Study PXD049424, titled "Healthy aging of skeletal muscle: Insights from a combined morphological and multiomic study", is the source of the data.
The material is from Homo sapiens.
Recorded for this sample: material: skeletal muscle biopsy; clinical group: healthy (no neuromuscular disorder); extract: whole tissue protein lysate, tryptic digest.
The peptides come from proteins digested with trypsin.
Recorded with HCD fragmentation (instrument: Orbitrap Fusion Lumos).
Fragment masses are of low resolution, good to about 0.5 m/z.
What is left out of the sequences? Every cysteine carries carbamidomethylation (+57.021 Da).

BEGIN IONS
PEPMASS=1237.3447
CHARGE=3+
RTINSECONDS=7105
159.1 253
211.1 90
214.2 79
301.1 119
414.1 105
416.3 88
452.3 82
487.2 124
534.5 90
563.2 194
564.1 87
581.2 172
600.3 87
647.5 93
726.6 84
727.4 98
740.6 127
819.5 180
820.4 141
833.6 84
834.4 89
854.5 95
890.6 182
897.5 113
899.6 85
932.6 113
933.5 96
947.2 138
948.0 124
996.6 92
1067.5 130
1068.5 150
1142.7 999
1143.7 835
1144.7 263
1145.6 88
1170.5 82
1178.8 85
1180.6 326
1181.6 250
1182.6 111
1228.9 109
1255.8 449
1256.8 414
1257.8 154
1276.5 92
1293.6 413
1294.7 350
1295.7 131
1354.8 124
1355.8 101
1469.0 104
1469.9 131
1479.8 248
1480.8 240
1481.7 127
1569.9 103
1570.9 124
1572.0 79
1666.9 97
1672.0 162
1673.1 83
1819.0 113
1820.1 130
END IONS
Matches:
1) PNMTHPEFLILWWNIFTTNVLPLLQQFGLVK, 90%
Modified residues: none
Calculated monoisotopic mass: 3708.9895 Da
Mass error: +6.1 ppm
Intensity explained: 64%
Cleavages seen: 16 of 30
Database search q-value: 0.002
Specificity: one end was not made by the enzyme
Order taken from the database: P1-H5, P6-L9, F16-T17, P22-L23, Q25-F27, G28-K31
Ions assigned: 159.1: W immonium | 416.3: y4 | 534.5: b9^2 | 563.2: b5-H2O or y5 | 581.2: b5 | 647.5: b11^2 | 740.6: b12^2 | 819.5: y7 | 833.6: b13^2 | 890.6: b14^2 | 932.6: y8 | 947.2: b15^2 | 1067.5: b9 | 1142.7: y10 | 1143.7: y10 iso1 | 1178.8: b19^2 | 1180.6: b10 | 1181.6: b10 iso1 | 1255.8: y11 | 1256.8: y11 iso1 | 1293.6: b11 | 1294.7: b11 iso1 | 1354.8: y12 | 1355.8: y12 iso1 | 1469.0: y13 | 1479.8: b12 | 1480.8: b12 iso1 | 1569.9: y14 | 1570.9: y14 iso1